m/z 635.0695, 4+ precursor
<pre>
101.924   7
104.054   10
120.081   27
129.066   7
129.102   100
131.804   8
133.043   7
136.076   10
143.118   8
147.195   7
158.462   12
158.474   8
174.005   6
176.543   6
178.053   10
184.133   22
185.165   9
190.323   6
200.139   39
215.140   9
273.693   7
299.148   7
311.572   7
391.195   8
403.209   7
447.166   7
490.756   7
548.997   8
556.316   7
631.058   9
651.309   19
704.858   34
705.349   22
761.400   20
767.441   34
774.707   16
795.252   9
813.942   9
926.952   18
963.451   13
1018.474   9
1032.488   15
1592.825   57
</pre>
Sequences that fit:
1. AKQDLEMEALTFKPEEWGMKR | 90%
Elemental formula: C112H177N29O34S2; Calculated mass: 2536.2454 Da; Explained intensity: 34%; Bonds covered: 7 of 20; Organism: Escherichia coli; Observed mass: 2536.249 Da; Order not fixed by the main ion series: A1-K2, Q3-L5, M7-E8, T11-K13, P14-R21
Labelled peaks:
1032.488 y8
704.858 y11++
761.400 y12++
1592.825 y13
926.952 y15++
200.139 b2
556.316 b5
104.054 immonium M
120.081 immonium F

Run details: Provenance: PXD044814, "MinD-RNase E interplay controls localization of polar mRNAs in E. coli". Organism(s): Escherichia coli. The study asks which proteins localize E. coli mRNAs to the cell poles. Polar transcripts tagged with MS2 binding sites, or an untagged binding-site control, were expressed in a minicell-producing strain. Proteins bound to MS2-GFP were pulled down from purified minicells with anti-GFP and identified by LC-MS/MS. Conditions of this sample: strain: chi1488 (minicell-producing); material: minicells (cell poles); extract: anti-GFP pull-down of MS2-GFP-bound RNA, on-bead tryptic digest. The peptides come from proteins digested with trypsin. The data come from Q Exactive Plus. Peaks come from MaxQuant's processed lists, in which most multiply charged fragments are given as 1+.